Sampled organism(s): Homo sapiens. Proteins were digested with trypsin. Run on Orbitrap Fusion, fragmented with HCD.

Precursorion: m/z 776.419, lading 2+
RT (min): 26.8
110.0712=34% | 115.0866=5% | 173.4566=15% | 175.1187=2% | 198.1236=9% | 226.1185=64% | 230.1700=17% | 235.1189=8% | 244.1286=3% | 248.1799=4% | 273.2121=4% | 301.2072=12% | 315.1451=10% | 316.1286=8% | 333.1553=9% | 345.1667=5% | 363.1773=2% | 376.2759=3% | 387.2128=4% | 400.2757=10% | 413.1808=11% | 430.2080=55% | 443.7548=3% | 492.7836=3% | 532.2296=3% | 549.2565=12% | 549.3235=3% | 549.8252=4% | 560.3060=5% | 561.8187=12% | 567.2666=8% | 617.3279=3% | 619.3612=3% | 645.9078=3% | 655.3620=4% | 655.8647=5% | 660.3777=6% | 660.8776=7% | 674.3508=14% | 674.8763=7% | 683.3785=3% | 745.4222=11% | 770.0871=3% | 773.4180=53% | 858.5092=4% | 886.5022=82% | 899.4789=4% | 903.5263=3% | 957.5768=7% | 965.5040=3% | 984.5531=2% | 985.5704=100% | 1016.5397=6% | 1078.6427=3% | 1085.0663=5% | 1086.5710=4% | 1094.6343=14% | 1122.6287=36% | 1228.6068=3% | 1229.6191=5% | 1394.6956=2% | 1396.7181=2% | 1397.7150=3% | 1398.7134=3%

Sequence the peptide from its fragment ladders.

The 2+ precursor at m/z 776.419 corresponds to a neutral mass of 1550.823 Da.

Here is the y series, read from the C-terminus and starting from water plus a proton (19.018):
y2 333.1553: +314.1375 = a gap that fits Q + W (order open)
y3 430.2080: +97.0527 = P
y4 567.2666: +137.0586 = H
MH+ - last y ion: 984.56 = a gap of unknown composition

b ions: N-terminus first, starting mass one proton (1.007):
b1 301.2072: +300.1999 = A with the terminal +229.16
b2 400.2757: +99.0685 = V
b3 560.3060: +160.0303 = C(+57.02)
b4 617.3279: +57.0219 = G
b5 674.3508: +57.0229 = G
b6 773.4180: +99.0672 = V
b7 886.5022: +113.0842 = L/I
b8 985.5704: +99.0682 = V
b9 1122.6287: +137.0583 = H
Remaining mass between the last b ion and MH+ - H2O: 411.19 = a gap of unknown composition

What the steps support is [+229.1629]-AVC[+57.0215]GGVLVHP(314.1375 Da); they leave the rest open. L stands for leucine or isoleucine, which have the same mass.

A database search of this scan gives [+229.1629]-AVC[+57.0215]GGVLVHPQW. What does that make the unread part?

314.1375: QW, 314.138 by calculation
Its calculated mass is 1550.823 Da, and the precursor gives 1550.823.

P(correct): 99%
Marked peaks: 333.16 is y2, 430.21 is y3, 567.27 is y4, 301.21 is b1, 400.28 is b2, 560.31 is b3, 617.33 is b4, 674.35 is b5, 773.42 is b6, 886.50 is b7, 985.57 is b8, 1122.63 is b9, 561.82 is b9(2+), 315.15 is y2-H2O, 316.13 is y2-NH3, 413.18 is y3-NH3, 549.26 is y4-H2O, 273.21 is a1, 745.42 is a6, 858.51 is a7, 957.58 is a8, 1094.63 is a9, 198.12 is internal PQ-CO, 226.12 is internal PQ, 235.12 is internal HP, 363.18 is internal HPQ, 110.07 is imm(H), 230.17 is cleaved tag